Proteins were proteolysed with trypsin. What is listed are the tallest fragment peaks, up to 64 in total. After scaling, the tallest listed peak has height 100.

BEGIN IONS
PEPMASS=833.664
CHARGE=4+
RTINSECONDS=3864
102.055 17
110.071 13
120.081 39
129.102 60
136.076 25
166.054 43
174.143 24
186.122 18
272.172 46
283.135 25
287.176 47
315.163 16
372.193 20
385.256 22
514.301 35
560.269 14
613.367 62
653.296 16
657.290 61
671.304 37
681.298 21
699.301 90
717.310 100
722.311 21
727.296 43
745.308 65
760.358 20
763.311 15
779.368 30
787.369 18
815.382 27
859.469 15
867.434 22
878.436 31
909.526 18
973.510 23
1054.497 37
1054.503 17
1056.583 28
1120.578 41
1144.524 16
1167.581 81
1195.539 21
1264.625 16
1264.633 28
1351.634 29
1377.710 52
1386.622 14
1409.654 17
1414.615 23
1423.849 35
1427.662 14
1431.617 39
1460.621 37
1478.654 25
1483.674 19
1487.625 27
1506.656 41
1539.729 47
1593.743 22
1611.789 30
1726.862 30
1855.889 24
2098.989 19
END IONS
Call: DGKPVSAFHDIPLYADEAN[Deamidated]GIFNM[Oxidation]VVEIPR
Chance of being right: 80%
Could also be: DGKPVSAFHDIPLYADEANGIFNM[Oxidation]VVEIPR at M+1, probability 10%
Observed mass: 3330.627 Da
Fragment assignments for the leading candidate: 102.06: Imm-E | 110.07: Imm-H | 120.08: Imm-F | 136.08: Imm-Y | 272.17: y2 | 283.14: b3-H2O | 385.26: y3 | 514.30: y4 | 560.27: int(PLYAD) | 613.37: y5 | 859.47: y7 | 973.51: y8 | 1054.50: b10 | 1056.58: y9-CH4SO | 1120.58: y9 | 1167.58: b11 | 1264.63: b12 | 1351.63: b25-NH3++ | 1377.71: b13 | 1409.65: b26++ | 1611.79: b15 | 1726.86: b16 | 1855.89: b17 | 2098.99: b20